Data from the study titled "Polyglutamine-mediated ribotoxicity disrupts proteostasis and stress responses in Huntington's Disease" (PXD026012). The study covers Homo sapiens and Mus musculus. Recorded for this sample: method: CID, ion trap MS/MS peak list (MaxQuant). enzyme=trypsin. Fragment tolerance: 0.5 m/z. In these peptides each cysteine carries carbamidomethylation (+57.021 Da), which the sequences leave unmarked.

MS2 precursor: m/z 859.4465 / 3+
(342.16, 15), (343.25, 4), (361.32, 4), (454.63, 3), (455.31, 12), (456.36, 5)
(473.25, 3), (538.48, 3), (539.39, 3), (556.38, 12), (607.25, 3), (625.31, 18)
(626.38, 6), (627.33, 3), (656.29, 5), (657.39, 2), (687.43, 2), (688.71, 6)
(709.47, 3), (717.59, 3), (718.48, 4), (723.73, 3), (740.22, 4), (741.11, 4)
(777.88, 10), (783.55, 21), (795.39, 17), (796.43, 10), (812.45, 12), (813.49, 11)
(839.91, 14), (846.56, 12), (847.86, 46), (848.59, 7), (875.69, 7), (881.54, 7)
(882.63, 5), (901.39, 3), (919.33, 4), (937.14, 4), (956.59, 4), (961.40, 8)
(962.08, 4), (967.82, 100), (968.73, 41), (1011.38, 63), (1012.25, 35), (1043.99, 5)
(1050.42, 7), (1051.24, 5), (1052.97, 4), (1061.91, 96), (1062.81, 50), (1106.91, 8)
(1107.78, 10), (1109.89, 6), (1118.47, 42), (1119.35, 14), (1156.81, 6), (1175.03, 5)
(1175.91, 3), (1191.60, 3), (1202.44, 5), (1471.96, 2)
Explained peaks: 881.54 y7+, 875.69 y15++, 967.82 y17++, 1011.38 y18++, 1061.91 y19++, 1118.47 y20++, 342.16 b4+, 455.31 b5+, 556.38 b6+, 848.59 b17++, 1107.78 y9-H2O+, 625.31 b7-H2O+, 839.91 b17-H2O++ or b17-NH3++, 456.36 b5+ iso1, 626.38 b7-H2O+ iso1, 882.63 y7+ iso1
Top candidate: [Carbamyl]-GGALLTSPSGPGYHIMLPFITTFR
Assignment confidence: 40%
Other candidates: anything else (60%)
Measured neutral mass: 2575.318 Da